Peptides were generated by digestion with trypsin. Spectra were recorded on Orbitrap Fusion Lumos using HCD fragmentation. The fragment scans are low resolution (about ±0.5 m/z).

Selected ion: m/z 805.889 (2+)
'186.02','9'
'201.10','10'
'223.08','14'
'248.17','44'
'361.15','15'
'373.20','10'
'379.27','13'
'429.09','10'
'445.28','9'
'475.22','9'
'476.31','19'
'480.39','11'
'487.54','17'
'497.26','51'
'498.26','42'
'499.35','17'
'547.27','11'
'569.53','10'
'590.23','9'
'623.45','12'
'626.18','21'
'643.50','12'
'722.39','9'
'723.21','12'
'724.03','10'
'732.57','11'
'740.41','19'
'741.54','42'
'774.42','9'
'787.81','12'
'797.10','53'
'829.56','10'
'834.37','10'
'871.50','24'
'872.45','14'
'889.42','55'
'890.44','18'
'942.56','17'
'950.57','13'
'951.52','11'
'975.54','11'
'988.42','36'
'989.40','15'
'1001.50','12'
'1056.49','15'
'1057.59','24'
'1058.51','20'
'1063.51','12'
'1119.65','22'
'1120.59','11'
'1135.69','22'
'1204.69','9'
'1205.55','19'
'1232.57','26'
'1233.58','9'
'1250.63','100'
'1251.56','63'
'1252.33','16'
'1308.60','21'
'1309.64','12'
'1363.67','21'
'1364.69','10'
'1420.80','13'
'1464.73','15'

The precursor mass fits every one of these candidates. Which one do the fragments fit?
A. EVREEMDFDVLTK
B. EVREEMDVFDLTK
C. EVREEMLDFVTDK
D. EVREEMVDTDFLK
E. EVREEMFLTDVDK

(B)
Matched ions (b and y): 13 for A, 17 for B, 6 for C, 8 for D and 10 for E.

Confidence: very high
Annotation:
- y2 +TK, 248.17
- y3 +L, 361.15
- y4 +D, 476.31
- y5 +F, 623.45
- y6 +V, 722.39
- y12++, 741.54
- b6, 774.42
- b7 +D, 889.42
- b7++, 445.28
- b8 +V, 988.42
- b9 +F, 1135.69
- b10 +D, 1250.63
- b11 +L, 1363.67
- b12 +T, 1464.73
- b4-NH3, 497.26
- b7-H2O, 871.50
- b10-H2O, 1232.57
- a2, 201.10
- parent-H2O++, 797.10
- b7-H2O iso1, 872.45
- b7 iso1, 890.44
- b8 iso1, 989.40
- b10 iso1, 1251.56